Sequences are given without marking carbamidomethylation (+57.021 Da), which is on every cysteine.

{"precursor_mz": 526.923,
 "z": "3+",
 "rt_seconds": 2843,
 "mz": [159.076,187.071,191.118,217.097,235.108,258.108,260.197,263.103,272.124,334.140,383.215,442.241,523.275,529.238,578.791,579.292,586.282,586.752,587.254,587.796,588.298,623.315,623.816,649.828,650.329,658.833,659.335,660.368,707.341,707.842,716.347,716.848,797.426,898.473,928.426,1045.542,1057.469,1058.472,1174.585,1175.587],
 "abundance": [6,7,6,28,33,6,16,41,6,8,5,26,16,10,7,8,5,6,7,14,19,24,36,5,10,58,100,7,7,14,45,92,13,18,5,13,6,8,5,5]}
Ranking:
1. FDAAEFTHRDELK, 99%
Mods: none
Elemental formula: C70H103N19O23
Calculated monoisotopic mass: 1577.7474 Da
Matched intensity: 58%
Bond coverage: 9 of 12
Taxon: Saccharomyces cerevisiae
Termini: one end was not made by the enzyme
Stretches of unproven order: R9-E11, L12-K13
Peak labels: y11 2+ (658.833); y12 2+ (716.347); b2 (263.103); y10 2+ M+1 (623.816); a2 (235.108); y10 2+ (623.315); y9 2+ M+1 (588.298); y7 (898.473); y2 (260.197); y8 2+ (523.275); y9 2+ (587.796); y6 (797.426); y8 (1045.542); y9-H2O 2+ M+1 (579.292); b3 (334.140); b9-NH3 (1058.472); y5 (660.368); y12-H2O 2+ (707.341); b10-NH3 2+ (587.254); internal DA (187.071); y9-H2O 2+ (578.791); internal DAA (258.108); internal DA-CO (159.076); internal AAE (272.124); y9 M+1 (1175.587); y11-H2O 2+ (649.828); y9 (1174.585)

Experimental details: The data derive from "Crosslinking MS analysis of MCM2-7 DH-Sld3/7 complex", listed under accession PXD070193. The sample comes from Saccharomyces cerevisiae. The digestion used trypsin. Measured on Orbitrap Fusion Lumos.